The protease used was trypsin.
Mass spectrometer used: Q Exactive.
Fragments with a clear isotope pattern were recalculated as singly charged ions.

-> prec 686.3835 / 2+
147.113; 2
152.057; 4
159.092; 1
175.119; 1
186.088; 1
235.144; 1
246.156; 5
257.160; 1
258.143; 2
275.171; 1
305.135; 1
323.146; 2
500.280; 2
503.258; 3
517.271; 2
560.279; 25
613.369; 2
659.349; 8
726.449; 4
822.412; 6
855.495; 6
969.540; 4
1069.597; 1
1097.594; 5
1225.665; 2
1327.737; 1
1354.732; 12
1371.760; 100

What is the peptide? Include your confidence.
TRLELLENQQK (firm, 99%)

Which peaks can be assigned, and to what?
147.113 y1, 257.160 y2-18, 258.143 y2-17, 275.171 y2, 500.280 b4, 517.271 y4, 613.369 b5, 726.449 b6, 855.495 b7, 969.540 b8, 1069.597 a9, 1097.594 b9, 1225.665 b10, 1371.760 precursor

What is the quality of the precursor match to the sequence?
A theoretical m/z of 686.3832 puts the error at +0.5 ppm.

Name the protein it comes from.
ABC transporter domain-containing protein (abcf-2, G5EFG4), residues 314 to 324; it is shared, with other genes numbering 1.

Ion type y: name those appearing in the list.
y1, y2 and y4.

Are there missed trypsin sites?
1 missed, following R2.